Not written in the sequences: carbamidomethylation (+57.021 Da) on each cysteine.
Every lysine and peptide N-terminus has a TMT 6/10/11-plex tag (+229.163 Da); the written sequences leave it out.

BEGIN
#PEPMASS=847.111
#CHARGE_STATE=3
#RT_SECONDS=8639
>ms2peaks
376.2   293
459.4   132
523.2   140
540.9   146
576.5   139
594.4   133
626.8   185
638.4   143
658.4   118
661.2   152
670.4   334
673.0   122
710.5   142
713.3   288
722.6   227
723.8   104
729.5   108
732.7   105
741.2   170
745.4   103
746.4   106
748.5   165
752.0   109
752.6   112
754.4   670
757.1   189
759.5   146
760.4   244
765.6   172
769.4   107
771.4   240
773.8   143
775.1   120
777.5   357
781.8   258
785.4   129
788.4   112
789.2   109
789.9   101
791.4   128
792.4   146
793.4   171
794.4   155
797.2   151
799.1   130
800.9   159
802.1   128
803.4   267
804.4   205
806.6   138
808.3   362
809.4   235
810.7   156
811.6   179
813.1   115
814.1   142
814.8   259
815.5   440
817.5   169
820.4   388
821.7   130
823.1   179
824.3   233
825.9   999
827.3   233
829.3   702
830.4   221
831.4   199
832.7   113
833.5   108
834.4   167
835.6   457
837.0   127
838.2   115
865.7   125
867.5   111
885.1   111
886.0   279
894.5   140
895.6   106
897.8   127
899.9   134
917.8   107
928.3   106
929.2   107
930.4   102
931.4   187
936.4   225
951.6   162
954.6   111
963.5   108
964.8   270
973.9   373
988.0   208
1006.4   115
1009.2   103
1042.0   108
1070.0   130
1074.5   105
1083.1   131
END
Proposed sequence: AASVFVLYATSCANNFAM(+15.99)K
Probability: 90%
Modifications: oxidation on M18 | Molecular formula: C108[13C]8H181N25[15N]2O32S2 | Theoretical neutral mass: 2538.3016 Da | Explained intensity: 8% | Cleavages seen: 4 of 18 | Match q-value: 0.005 | Protein: DNA polymerase epsilon subunit 3 (POLE3, Q9NRF9) | Residues: 40-58 | Residues whose order the peaks leave open: A1-S11, C12-F16
Peaks accounted for: 376.2 [y(1)], 459.4 [b(3) or b(7)++], 523.2 [y(2)], 594.4 [y(3)], 670.4 [b(11)++], 973.9 [b(16)++], 1009.2 [b(17)++]

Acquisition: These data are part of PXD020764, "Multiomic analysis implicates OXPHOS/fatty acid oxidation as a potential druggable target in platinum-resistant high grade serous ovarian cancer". Sample from Homo sapiens. Sample details: material: cells; health: high grade serous ovarian cancer; extract: acetyl-lysine peptide enrichment (acetylome); multiplexed conditions: cell line pairs (platinum-sensitive and resistant), carboplatin 8 h, 24 h or vehicle, plus bridge channel. The proteins had been digested by trypsin. Instrument: Orbitrap Fusion, CID. Fragment m/z values are accurate only to about 0.5.